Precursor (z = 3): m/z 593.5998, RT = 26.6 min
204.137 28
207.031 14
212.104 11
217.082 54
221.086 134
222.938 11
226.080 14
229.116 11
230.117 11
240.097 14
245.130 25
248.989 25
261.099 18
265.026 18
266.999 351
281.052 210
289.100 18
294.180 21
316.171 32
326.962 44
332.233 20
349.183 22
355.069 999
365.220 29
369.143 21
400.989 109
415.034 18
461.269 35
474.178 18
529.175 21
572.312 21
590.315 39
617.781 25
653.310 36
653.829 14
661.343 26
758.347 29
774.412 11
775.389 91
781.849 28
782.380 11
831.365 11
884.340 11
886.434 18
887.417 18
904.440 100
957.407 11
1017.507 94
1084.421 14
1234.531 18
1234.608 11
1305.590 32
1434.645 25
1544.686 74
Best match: SEQEAGC[Carbamidomethyl]LENAEEGKK
Probability correct: 99%
Other contenders: none close
Modified residues: carbamidomethylation on C7
Formula: C70H115N21O31S
Calculated mass: 1777.7789 Da
Precursor mass error: -0.7 ppm
Explained intensity: 24%
Backbone bonds with an ion: 11 of 15
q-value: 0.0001
Measured neutral mass: 1777.778 Da
Ion assignments:
332.233: y3
461.269: y4
590.315: y5
661.343: y6
775.389: y7
904.440: y8
1017.507: y9
617.781: y11++
1305.590: y12
653.310: y12++
1434.645: y13
781.849: y14++
217.082: b2
474.178: b4
572.312: y5-H2O
886.434: y8-H2O
887.417: y8-NH3
1544.686: y14-H2O

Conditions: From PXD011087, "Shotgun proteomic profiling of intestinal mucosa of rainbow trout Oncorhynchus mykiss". The sample is from Oncorhynchus mykiss. Conditions of this sample: material: posterior intestinal mucosa; treatment: mock exposure (sterile tryptic soya broth); time: 3 days post exposure; extract: FASP tryptic digest. Protease used: trypsin. Data were collected on TripleTOF 5600.